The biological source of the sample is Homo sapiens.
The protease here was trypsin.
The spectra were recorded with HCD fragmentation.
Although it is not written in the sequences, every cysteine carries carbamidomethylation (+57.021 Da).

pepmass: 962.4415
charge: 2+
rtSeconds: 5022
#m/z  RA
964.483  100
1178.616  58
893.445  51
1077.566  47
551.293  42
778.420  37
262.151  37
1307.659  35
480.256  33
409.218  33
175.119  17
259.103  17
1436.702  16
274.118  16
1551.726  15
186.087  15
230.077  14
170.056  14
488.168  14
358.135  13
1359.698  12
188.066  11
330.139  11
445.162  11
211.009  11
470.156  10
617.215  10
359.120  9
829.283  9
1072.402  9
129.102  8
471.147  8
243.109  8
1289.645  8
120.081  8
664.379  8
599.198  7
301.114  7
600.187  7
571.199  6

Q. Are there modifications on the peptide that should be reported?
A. The answer is yes: carbamylation on the N-terminus.

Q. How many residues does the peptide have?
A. It has 18 residues.

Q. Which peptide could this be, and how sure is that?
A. (+43.01)-SGANDEETLADNIAAFSR
Estimated probability: 0.99

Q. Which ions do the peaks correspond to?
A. 120.081 = immonium F; 170.056 = b2-H2O; 175.119 = y1; 186.087 = internal AN; 188.066 = b2; 230.077 = internal ND; 243.109 = internal GAN; 259.103 = b3; 262.151 = y2; 301.114 = internal AND; 358.135 = internal GAND; 359.120 = internal NDE; 409.218 = y3; 471.147 = b5-NH3; 480.256 = y4; 488.168 = b5; 551.293 = y5; 600.187 = b6-NH3; 617.215 = b6; 664.379 = y6; 778.420 = y7; 893.445 = y8; 964.483 = y9; 1077.566 = y10; 1178.616 = y11; 1289.645 = y12-H2O; 1307.659 = y12; 1436.702 = y13; 1551.726 = y14

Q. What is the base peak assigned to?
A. m/z 964.483 represents y9, namely the last 9 residues (ADNIAAFSR), charge 1+.